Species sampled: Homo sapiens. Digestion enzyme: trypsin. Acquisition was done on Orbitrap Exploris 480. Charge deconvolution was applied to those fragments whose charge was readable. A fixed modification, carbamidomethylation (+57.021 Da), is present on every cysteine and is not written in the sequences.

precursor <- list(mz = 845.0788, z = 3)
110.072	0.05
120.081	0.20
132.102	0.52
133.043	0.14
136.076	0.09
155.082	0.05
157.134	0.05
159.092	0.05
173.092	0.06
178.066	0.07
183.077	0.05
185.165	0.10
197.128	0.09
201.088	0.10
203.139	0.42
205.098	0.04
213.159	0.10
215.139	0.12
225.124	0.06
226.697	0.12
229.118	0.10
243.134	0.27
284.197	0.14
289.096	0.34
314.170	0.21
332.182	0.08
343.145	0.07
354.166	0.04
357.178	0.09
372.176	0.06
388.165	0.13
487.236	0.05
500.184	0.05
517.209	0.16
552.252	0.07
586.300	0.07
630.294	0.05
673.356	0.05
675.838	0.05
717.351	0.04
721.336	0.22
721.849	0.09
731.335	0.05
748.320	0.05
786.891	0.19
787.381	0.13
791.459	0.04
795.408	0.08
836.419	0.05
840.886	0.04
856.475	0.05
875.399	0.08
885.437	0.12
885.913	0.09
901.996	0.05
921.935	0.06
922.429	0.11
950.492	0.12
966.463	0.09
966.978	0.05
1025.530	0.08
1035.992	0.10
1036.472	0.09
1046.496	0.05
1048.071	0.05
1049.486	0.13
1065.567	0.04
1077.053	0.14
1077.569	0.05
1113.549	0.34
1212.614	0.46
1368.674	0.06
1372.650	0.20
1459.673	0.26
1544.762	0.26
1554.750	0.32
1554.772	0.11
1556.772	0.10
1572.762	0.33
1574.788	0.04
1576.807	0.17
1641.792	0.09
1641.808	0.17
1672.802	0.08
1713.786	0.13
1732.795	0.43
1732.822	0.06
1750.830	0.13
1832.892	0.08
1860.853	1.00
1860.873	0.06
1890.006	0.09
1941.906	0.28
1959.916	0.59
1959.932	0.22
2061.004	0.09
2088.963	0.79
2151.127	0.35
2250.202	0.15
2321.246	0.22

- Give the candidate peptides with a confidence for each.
  FGGGPAVNHLYVCSICQVEIEAL (confidence 99%)

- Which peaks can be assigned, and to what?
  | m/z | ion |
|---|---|
| 110.072 | immonium H |
| 120.081 | immonium F |
| 132.102 | y1 |
| 133.043 | immonium C(cam) |
| 136.076 | immonium Y |
| 155.082 | internal-GP |
| 173.092 | internal-EA-CO |
| 183.077 | internal-EA-H2O |
| 201.088 | internal-EA |
| 203.139 | y2 |
| 205.098 | b2 |
| 215.139 | internal-EI-CO |
| 225.124 | internal-EI-H2O |
| 229.118 | internal-VE |
| 243.134 | internal-EI |
| 289.096 | internal-CQ |
| 314.170 | y3-H2O |
| 332.182 | y3 |
| 354.166 | internal-EIE-H2O |
| 357.178 | internal-QVE |
| 372.176 | internal-EIE |
| 388.165 | internal-CQV |
| 487.236 | b6 |
| 517.209 | internal-CQVE |
| 586.300 | b7 |
| 721.336 | b14-H2O++ |
| 786.891 | b15++ |
| 921.935 | b17-H2O++ |
| 922.429 | b17-H2O++ isotope |
| 950.492 | b10 |
| 1035.992 | b19-H2O++ |
| 1036.472 | b19-NH3++ |
| 1113.549 | b11 |
| 1212.614 | b12 |
| 1372.650 | b13 |
| 1459.673 | b14 |
| 1544.762 | a15 |
| 1554.750 | b15-H2O |
| 1572.762 | b15 |
| 1732.795 | b16 |
| 1860.853 | b17 |
| 1941.906 | b18-H2O |
| 1959.916 | b18 |
| 2088.963 | b19 |

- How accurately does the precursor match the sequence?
  Error in ppm: +0.2 (calculated m/z 845.0786).

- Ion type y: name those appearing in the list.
  y1, y2 and y3.